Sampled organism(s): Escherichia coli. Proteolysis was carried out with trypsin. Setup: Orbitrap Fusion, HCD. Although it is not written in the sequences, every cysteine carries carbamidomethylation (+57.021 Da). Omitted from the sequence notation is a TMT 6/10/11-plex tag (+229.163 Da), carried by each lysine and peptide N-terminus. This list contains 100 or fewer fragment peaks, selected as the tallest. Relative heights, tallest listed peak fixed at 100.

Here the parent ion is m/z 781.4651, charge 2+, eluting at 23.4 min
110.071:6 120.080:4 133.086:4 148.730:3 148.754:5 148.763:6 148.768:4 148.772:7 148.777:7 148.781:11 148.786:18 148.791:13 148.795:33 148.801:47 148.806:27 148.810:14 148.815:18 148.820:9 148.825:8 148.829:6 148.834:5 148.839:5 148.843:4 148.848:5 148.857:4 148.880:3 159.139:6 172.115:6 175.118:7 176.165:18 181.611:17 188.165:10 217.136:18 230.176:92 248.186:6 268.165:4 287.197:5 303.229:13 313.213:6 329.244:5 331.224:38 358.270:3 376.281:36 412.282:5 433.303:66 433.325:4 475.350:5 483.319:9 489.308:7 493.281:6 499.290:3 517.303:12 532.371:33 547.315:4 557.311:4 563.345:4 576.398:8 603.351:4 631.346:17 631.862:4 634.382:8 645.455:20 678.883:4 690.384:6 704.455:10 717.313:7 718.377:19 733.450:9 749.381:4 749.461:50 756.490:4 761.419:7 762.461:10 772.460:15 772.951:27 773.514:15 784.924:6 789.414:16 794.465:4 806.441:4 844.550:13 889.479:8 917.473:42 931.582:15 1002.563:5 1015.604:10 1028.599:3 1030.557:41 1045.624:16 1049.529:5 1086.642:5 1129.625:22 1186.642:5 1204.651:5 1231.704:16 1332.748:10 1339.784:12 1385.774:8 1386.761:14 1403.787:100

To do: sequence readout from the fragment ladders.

Precursor m/z 781.4651 at 2+ works out to 1560.916 Da neutral mass.

y ladder, starting at 19.018 for water plus a proton, read from the C-terminus:
y1 376.281: +357.263 = K(+229.16)
y2 433.303: +57.022 = G
y3 532.371: +99.068 = V
y4 645.455: +113.084 = L/I
y5 773.514: +128.059 = Q
y6 844.550: +71.036 = A
y7 931.582: +87.032 = S
y8 1045.624: +114.042 = N
y9 1231.704: +186.080 = W
The gap from the last y ion to the whole peptide (MH+) is 330.22, which corresponds to T with the terminal +229.16

b series, read from the N-terminus, starting from a proton (1.007):
b1 331.224: +330.217 = T with the terminal +229.16
b2 517.303: +186.079 = W
b3 631.346: +114.043 = N
b4 718.377: +87.031 = S
b5 789.414: +71.037 = A
b6 917.473: +128.059 = Q
b7 1030.557: +113.084 = L/I
b8 1129.625: +99.068 = V
b9 1186.642: +57.017 = G
From the last b ion up to MH+ less water: 357.27 = K(+229.16)

Matched to TWNSAQLVGK, 1560.903 Da calc. The steps do not tell L from I, so the letters chosen there are not shown by the ladders.

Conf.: 99%
Explained peaks: [(303.229, "a1+"), (331.224, "b1+"), (358.270, "y1-H2O+"), (376.281, "y1+"), (433.303, "y2+"), (489.308, "a2+"), (499.290, "b2-H2O+"), (517.303, "b2+"), (532.371, "y3+"), (603.351, "a3+"), (631.346, "b3+"), (645.455, "y4+"), (690.384, "a4+"), (718.377, "b4+"), (756.490, "y5-NH3+"), (761.419, "a5+"), (772.460, "parent-H2O++"), (772.951, "parent-NH3++"), (773.514, "y5+"), (789.414, "b5+"), (844.550, "y6+"), (889.479, "a6+"), (917.473, "b6+"), (931.582, "y7+"), (1002.563, "a7+"), (1028.599, "y8-NH3+"), (1030.557, "b7+"), (1045.624, "y8+"), (1129.625, "b8+"), (1186.642, "b9+"), (1231.704, "y9+")]